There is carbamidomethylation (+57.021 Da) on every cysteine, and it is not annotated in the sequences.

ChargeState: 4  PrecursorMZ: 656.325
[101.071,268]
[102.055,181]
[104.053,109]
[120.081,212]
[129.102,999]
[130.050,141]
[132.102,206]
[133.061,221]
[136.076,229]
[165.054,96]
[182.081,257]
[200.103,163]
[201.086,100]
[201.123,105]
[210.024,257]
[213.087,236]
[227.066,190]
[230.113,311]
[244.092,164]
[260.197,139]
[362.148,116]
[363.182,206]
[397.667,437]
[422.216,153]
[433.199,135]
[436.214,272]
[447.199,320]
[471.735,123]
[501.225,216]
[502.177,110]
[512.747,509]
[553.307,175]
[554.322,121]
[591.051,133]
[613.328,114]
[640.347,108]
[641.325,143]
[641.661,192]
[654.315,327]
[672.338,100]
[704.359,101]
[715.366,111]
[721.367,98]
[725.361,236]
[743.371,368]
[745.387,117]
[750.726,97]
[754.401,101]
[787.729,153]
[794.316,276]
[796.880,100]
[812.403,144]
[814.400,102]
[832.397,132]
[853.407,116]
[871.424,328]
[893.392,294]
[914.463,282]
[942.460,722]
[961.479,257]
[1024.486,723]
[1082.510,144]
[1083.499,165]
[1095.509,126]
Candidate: (ac)-SDQEAKPSTEDLGDKKEGEYIKL, probability 40%; else ERSQELQAQSSQIHDLESHSTVL, probability 20%
Different peptides fit this precursor.
Observed mass: 2621.271 Da
Fragment assignments for the first candidate:
[101.071,268] "immonium Q"
[102.055,181] "a_1"
[104.053,109] "unknown"
[120.081,212] "unknown"
[129.102,999] "unknown"
[130.050,141] "b_1"
[132.102,206] "y_1"
[133.061,221] "unknown"
[136.076,229] "immonium Y"
[165.054,96] "unknown"
[182.081,257] "unknown"
[200.103,163] "unknown"
[201.086,100] "unknown"
[201.123,105] "unknown"
[210.024,257] "unknown"
[213.087,236] "unknown"
[227.066,190] "b_2-H2O"
[230.113,311] "unknown"
[244.092,164] "unknown"
[260.197,139] "y_2"
[362.148,116] "unknown"
[363.182,206] "unknown"
[397.667,437] "unknown"
[422.216,153] "unknown"
[433.199,135] "unknown"
[436.214,272] "unknown"
[447.199,320] "unknown"
[471.735,123] "unknown"
[501.225,216] "unknown"
[502.177,110] "b_4"
[512.747,509] "unknown"
[553.307,175] "unknown"
[554.322,121] "y_9++"
[591.051,133] "unknown"
[613.328,114] "unknown"
[640.347,108] "y_11++"
[641.325,143] "y_17+++"
[641.661,192] "y_17+++ isotope"
[654.315,327] "unknown"
[672.338,100] "unknown"
[704.359,101] "unknown"
[715.366,111] "unknown"
[721.367,98] "unknown"
[725.361,236] "unknown"
[743.371,368] "unknown"
[745.387,117] "unknown"
[750.726,97] "y_20+++"
[754.401,101] "y_13++"
[787.729,153] "unknown"
[794.316,276] "unknown"
[796.880,100] "unknown"
[812.403,144] "unknown"
[814.400,102] "unknown"
[832.397,132] "unknown"
[853.407,116] "unknown"
[871.424,328] "unknown"
[893.392,294] "unknown"
[914.463,282] "unknown"
[942.460,722] "unknown"
[961.479,257] "unknown"
[1024.486,723] "unknown"
[1082.510,144] "unknown"
[1083.499,165] "unknown"
[1095.509,126] "unknown"

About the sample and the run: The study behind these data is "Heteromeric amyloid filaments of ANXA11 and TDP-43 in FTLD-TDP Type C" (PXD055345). The sample was sourced from Homo sapiens. Sample conditions: material: prefrontal cortex, sarkosyl-insoluble filament extract; clinical group: FTLD-TDP type C; extract: sarkosyl-insoluble, chymotrypsin digest; fraction: 1. For digestion, chymotrypsin was used. The mass spectrometer used was Q Exactive Plus, with HCD as the fragmentation method.